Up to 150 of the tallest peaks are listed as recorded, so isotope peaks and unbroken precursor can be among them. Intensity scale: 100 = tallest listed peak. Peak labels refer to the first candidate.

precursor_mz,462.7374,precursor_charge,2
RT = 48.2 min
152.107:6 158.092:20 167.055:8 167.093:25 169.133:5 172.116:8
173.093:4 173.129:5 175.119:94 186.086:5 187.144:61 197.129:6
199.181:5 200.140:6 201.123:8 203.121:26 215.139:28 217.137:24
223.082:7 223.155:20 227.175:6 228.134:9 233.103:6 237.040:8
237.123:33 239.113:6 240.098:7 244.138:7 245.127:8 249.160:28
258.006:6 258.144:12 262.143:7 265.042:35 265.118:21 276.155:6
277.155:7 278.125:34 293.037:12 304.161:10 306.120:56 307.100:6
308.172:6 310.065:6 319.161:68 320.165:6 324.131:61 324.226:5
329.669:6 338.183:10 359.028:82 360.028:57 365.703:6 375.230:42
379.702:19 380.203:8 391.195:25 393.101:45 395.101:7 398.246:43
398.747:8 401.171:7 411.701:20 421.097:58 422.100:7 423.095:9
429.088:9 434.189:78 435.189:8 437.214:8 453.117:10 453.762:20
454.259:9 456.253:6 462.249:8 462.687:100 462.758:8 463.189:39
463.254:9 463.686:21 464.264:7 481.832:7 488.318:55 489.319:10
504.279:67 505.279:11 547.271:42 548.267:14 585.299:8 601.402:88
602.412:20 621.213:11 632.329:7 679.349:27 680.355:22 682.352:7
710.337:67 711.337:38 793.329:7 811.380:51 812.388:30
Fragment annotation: y2 +DK = 262.143, y3 +G = 319.161, y4 +D = 434.189, y5 +I = 547.271, y6 +Y = 710.337, y7 +T = 811.380, b2 +IT = 215.139, b2-H2O = 197.129, a2 = 187.144, y3 13C = 320.165, y4 13C = 435.189, y6 13C = 711.337, y7 13C = 812.388
Assignment: ITYIDGDK, probability 99%
Protein: Citrate synthase (gltA, P14165)
Location: 57-64
Protein's organism: Pseudomonas aeruginosa
Neutral mass: 923.460 Da

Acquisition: Sample: Pseudomonas aeruginosa PAO1. Digestion of the proteins employed trypsin. Instrument of acquisition: Q Exactive.